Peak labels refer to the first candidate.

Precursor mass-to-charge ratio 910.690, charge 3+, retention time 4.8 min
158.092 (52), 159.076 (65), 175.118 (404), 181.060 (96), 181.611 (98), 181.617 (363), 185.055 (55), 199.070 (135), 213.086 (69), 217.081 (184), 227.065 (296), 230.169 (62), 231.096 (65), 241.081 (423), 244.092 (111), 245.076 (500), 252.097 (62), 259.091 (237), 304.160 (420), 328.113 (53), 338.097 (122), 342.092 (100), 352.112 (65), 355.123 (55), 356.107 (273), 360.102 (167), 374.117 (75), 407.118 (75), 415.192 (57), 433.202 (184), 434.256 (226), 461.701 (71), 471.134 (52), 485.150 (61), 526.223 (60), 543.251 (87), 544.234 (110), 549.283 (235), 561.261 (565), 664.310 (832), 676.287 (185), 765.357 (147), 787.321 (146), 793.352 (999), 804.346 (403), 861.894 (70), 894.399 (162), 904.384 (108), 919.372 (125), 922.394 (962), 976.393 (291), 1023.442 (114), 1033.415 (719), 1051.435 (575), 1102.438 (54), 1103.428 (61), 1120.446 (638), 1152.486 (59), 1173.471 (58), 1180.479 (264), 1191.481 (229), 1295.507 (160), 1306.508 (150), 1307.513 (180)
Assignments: 158.092 [y1-17], 159.076 [internal AS], 175.118 [y1], 217.081 [internal DE-28], 227.065 [internal DE-18], 231.096 [internal EE-28], 241.081 [internal EE-18], 244.092 [internal DQ], 245.076 [internal DE], 259.091 [internal EE], 304.160 [y2], 342.092 [internal DDE-18], 356.107 [internal DEE-18], 360.102 [internal DDE], 374.117 [internal DEE], 415.192 [y3-18], 433.202 [y3], 434.256 [b1], 543.251 [y4-18], 544.234 [y4-17], 549.283 [b2], 561.261 [y4], 664.310 [b3], 676.287 [y5], 765.357 [a4], 787.321 [y6-17], 793.352 [b4], 804.346 [y6], 894.399 [a5], 904.384 [b5-18], 919.372 [y7], 922.394 [b5], 976.393 [y8], 1023.442 [a6], 1033.415 [y9], 1051.435 [b6], 1102.438 [y10-18], 1103.428 [y10-17], 1120.446 [y10], 1152.486 [a7], 1173.471 [y11-18], 1180.479 [b7], 1191.481 [y11], 1295.507 [b8], 1306.508 [y12], 1307.513 [y12+i]
Suggested sequence: [TMTpro]-EDDEEEEDEDASGGDQDQEER (near certain, 99%)
Theoretical neutral mass: 2729.0504 Da | Bonds covered: 20 of 20 | Stretches of unproven order: none

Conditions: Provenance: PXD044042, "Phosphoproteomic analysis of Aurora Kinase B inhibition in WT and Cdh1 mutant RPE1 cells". organism=Homo sapiens. Urea lysis, reduction/alkylation, LysC/trypsin digestion, TMT16 labelling, pooling, Fe-NTA phosphopeptide enrichment, StageTip desalting; hrMS2 on Orbitrap Eclipse (flow-through fractionated by basic reverse phase for RTS-SPS-MS3). Sample conditions: strain: RPE1; material: cells; tmt mix: wild type and Cdh1 mutant, barasertib and untreated. The enzyme used for digestion was trypsin. Instrument and fragmentation method: Orbitrap Eclipse, HCD.